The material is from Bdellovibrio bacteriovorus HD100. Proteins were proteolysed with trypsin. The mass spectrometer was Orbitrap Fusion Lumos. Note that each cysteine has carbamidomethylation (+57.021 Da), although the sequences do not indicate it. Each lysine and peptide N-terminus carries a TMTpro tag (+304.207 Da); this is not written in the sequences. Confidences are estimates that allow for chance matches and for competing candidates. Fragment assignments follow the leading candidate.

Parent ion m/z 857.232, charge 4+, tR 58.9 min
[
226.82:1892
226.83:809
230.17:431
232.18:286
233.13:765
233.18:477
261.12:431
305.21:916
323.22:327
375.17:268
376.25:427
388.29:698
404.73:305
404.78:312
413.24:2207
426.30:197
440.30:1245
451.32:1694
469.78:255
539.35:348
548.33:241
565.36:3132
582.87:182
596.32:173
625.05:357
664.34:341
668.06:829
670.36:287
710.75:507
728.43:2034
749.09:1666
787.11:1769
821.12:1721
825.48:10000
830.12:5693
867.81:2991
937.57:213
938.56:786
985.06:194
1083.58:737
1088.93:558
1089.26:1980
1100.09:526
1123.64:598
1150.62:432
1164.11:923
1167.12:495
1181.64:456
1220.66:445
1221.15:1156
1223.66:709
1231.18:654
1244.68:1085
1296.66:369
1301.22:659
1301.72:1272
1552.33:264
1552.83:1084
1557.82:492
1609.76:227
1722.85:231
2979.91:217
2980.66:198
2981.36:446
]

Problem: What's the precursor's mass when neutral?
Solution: 3424.899 Da, which is the difference m/z − 1.00728 multiplied by 4.

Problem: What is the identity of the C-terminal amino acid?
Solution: K, that is, lysine.

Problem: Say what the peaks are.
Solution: 233.13 is internal-PY-CO, 261.12 is internal-PY, 305.21 is tag ion, 375.17 is internal-PYN, 376.25 is b1, 404.73 is y4-NH3++, 404.78 is b2++, 413.24 is y4++, 440.30 is b3++, 451.32 is y1, 469.78 is y5++, 539.35 is b5++, 548.33 is y2-NH3, 565.36 is y2, 582.87 is b6++, 625.05 is b9+++, 668.06 is b10+++, 710.75 is b11+++, 728.43 is y3, 749.09 is b12+++, 787.11 is b13+++, 825.48 is y4, 830.12 is b14+++, 867.81 is b15+++, 938.56 is y5, 1181.64 is y7, 1244.68 is b14++, 1296.66 is y8, 1301.22 is b15++, 1301.72 is b15++ isotope

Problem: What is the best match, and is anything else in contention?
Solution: AKAPTSFKEEQDNELPYNK [0.99]

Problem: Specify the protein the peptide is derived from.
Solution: S1/P1 Nuclease (Bd0441, Q6MQM4), residues 147 to 165.